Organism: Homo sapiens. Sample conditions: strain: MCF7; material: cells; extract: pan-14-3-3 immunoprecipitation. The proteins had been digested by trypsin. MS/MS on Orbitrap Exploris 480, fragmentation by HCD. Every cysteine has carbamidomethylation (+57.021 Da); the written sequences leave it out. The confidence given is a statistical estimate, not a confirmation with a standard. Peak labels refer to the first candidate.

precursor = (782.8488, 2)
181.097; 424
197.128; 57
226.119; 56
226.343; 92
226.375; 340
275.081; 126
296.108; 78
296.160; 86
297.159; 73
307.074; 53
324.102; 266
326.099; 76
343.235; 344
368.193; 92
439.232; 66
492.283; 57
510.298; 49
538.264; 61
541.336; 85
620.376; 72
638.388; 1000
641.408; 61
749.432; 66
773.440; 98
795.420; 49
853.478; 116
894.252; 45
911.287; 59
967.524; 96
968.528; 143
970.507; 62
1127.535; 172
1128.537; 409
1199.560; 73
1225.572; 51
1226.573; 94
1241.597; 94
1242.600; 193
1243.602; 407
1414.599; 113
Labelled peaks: internal PV (197.128); internal QP (226.119); internal CN (275.081); a2 (296.108); internal PPT (296.160); b2 (324.102); y3 (343.235); internal PPTPV (492.283); y5 (541.336); y6-H2O (620.376); y6 (638.388); y8 (853.478); y9 (967.524); y11 (1241.597)
Top candidate: YCNCNSQPPTPVK [0.99]
Modifications: only the fixed ones; Elemental formula: C65H101N19O22S2; Monoisotopic mass: 1563.6810 Da; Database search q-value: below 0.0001; From protein: Phosphofurin acidic cluster sorting protein 2 (PACS2, Q86VP3); Location: 538-550; Organism: Homo sapiens; Stretches of unproven order: Y1-C2, N3-C4, S6-Q7, P9-T10, P11-K13